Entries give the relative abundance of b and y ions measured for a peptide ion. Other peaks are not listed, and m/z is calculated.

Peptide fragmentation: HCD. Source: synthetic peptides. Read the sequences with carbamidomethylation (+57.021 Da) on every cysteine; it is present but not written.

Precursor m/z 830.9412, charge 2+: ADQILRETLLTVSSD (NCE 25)
- 134.045, 29 y1
- 221.077, 284 y2
- 308.109, 608 y3
- 315.130, 87 b3
- 407.177, 244 y4
- 428.214, 68 b4
- 464.248, 59 b8++
- 508.225, 420 y5
- 520.790, 221 b9++
- 541.298, 41 b5
- 577.332, 225 b10++
- 621.309, 182 y6
- 627.856, 455 b11++
- 677.390, 48 b12++
- 697.399, 93 b6
- 720.906, 203 b13++
- 734.393, 48 y7
- 764.422, 17 b14++
- 795.423, 14 y14++
- 826.442, 57 b7
- 927.489, 205 b8
- 1040.573, 599 b9
- 1120.584, 49 y10
- 1153.658, 999 b10
- 1233.668, 42 y11
- 1254.705, 464 b11
- 1353.774, 413 b12
- 1440.806, 71 b13

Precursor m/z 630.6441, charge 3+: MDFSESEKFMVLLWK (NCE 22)
- 147.113, 21 y1
- 247.075, 346 b2
- 329.718, 10 y5++
- 333.192, 35 y2
- 394.143, 48 b3
- 395.238, 11 y6++
- 446.276, 29 y3
- 468.772, 12 y7++
- 477.697, 7 b8++
- 481.175, 14 b4
- 532.820, 12 y8++
- 551.232, 17 b9++
- 559.360, 57 y4
- 597.341, 11 y9++
- 610.218, 12 b5
- 616.752, 18 b10++
- 640.857, 57 y10++
- 658.429, 69 y5
- 666.286, 18 b11++
- 705.378, 73 y11++
- 722.828, 10 b12++
- 748.895, 267 y12++
- 789.469, 40 y6
- 822.429, 933 y13++
- 826.292, 9 b7
- 879.942, 999 y14++
- 936.538, 33 y7
- 954.387, 10 b8
- 1101.456, 20 b9
- 1232.496, 10 b10

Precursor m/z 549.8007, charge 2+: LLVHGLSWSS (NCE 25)
- 106.050, 339 y1
- 193.082, 999 y2
- 227.175, 142 b2
- 317.208, 2 b6++
- 326.244, 15 b3
- 360.724, 13 b7++
- 379.161, 92 y3
- 453.763, 250 b8++
- 463.303, 86 b4
- 466.193, 45 y4
- 493.259, 5 y9++
- 497.279, 259 b9++
- 520.324, 61 b5
- 633.408, 280 b6
- 636.299, 11 y6
- 720.440, 332 b7
- 773.358, 26 y7
- 872.426, 108 y8
- 906.520, 373 b8
- 985.510, 22 y9
- 993.552, 168 b9

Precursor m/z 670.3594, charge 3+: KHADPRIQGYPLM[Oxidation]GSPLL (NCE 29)
- 132.102, 179 y1
- 245.186, 170 y2
- 266.161, 116 b2
- 337.198, 49 b3
- 342.239, 999 y3
- 429.271, 49 y4
- 452.225, 667 b4
- 583.807, 539 b10++
- 632.333, 149 b11++
- 633.328, 39 y6
- 688.875, 998 b12++
- 730.900, 37 y13++
- 762.393, 265 b13++
- 779.427, 29 y14++
- 790.904, 202 b14++
- 834.420, 830 b15++
- 1166.607, 135 b10

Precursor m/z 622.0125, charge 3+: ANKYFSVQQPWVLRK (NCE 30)
- 147.113, 39 y1
- 186.087, 71 b2
- 258.187, 6 y4++
- 303.214, 48 y2
- 314.182, 63 b3
- 351.227, 7 y5++
- 399.753, 473 y6++
- 405.711, 21 b7++
- 416.298, 117 y3
- 463.782, 18 y7++
- 469.740, 49 b8++
- 477.246, 107 b4
- 515.366, 185 y4
- 527.811, 30 y8++
- 533.769, 29 b9++
- 577.346, 22 y9++
- 582.296, 6 b10++
- 620.862, 75 y10++
- 624.314, 83 b5
- 694.396, 110 y11++
- 701.446, 172 y5
- 711.346, 88 b6
- 775.928, 150 y12++
- 798.498, 999 y6
- 810.414, 111 b7
- 839.975, 69 y13++
- 926.557, 138 y7
- 938.473, 65 b8
- 1054.616, 55 y8
- 1066.532, 31 b9
- 1153.684, 8 y9
- 1240.716, 20 y10
- 1387.784, 8 y11

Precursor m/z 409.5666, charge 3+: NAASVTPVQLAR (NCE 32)
- 175.119, 742 y1
- 186.087, 201 b2
- 246.156, 305 y2
- 342.214, 185 y6++
- 359.240, 667 y3
- 487.299, 999 y4
- 586.367, 498 y5
- 683.420, 141 y6
- 740.394, 66 b8

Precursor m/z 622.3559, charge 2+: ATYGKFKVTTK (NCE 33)
- 147.113, 750 y1
- 173.092, 408 b2
- 248.160, 444 y2
- 336.155, 51 b3
- 349.208, 453 y3
- 393.177, 65 b4
- 448.277, 286 y4
- 454.782, 340 y8++
- 521.272, 51 b5
- 536.313, 824 y9++
- 576.372, 290 y5
- 586.837, 524 y10++
- 668.340, 149 b6
- 723.440, 883 y6
- 851.535, 270 y7
- 895.504, 120 b8
- 908.556, 999 y8
- 996.551, 135 b9
- 1071.620, 591 y9
- 1097.599, 76 b10